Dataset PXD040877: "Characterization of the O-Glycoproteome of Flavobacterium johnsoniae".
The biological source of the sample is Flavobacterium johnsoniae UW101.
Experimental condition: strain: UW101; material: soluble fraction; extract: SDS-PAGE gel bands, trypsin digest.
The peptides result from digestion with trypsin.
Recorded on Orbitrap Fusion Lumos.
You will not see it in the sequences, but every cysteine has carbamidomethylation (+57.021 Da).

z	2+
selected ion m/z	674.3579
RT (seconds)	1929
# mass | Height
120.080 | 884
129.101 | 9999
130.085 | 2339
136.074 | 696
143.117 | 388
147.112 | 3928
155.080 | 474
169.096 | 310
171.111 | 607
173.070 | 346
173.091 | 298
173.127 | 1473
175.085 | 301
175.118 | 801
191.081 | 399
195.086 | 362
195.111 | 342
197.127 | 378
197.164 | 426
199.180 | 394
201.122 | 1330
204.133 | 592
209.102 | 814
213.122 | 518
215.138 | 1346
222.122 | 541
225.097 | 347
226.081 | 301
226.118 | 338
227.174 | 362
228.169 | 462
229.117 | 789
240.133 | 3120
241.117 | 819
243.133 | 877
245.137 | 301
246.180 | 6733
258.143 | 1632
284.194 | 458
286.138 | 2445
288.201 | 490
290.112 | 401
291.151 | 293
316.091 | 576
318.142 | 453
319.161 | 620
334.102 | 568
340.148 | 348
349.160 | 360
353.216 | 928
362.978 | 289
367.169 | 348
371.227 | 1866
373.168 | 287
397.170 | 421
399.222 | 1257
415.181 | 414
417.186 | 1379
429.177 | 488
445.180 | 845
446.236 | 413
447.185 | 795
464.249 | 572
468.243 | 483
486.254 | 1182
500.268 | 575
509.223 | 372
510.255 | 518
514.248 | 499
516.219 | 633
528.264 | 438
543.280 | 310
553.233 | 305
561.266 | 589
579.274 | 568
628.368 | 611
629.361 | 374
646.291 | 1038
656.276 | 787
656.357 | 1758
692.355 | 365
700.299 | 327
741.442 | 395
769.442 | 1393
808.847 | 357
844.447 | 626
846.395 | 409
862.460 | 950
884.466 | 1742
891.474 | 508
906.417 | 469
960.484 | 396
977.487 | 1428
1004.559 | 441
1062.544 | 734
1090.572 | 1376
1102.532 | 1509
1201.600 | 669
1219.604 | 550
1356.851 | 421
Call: KEIDGLIDW(diox)VK, probability 90%
Monoisotopic mass: 1346.7082 Da
Precursor mass error: -5.1 ppm
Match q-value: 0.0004
Source protein: Aspartate--tRNA ligase (aspS, A5FKJ2)
Location: 330-340
Residues whose order the peaks leave open: none
Explained peaks:
| m/z | ion |
|---|---|
| 129.101 | y1-H2O |
| 130.085 | y1-NH3 |
| 143.117 | internal GL-CO |
| 147.112 | y1 |
| 171.111 | internal GL |
| 199.180 | internal LI-CO |
| 201.122 | internal ID-CO |
| 215.138 | internal EI-CO |
| 227.174 | internal LI |
| 228.169 | y2-H2O |
| 229.117 | internal ID |
| 240.133 | b2-H2O |
| 241.117 | b2-NH3 |
| 243.133 | internal EI |
| 246.180 | y2 |
| 258.143 | b2 |
| 284.194 | internal GLI |
| 286.138 | internal IDG |
| 318.142 | internal W(diox)V |
| 334.102 | internal DW(diox) |
| 353.216 | b3-H2O |
| 371.227 | b3 |
| 399.222 | internal IDGL |
| 415.181 | internal EIDG |
| 446.236 | y3-H2O |
| 447.185 | internal IDW(diox) |
| 464.249 | y3 |
| 468.243 | b4-H2O |
| 486.254 | b4 |
| 543.280 | b5 |
| 561.266 | y4-H2O |
| 579.274 | y4 |
| 656.357 | b6 |
| 692.355 | y5 |
| 741.442 | a7 |
| 769.442 | b7 |
| 844.447 | y7-H2O |
| 862.460 | y7 |
| 884.466 | b8 |
| 977.487 | y8 |
| 1090.572 | y9 |
| 1102.532 | b9 |
| 1201.600 | b10 |
| 1219.604 | y10 |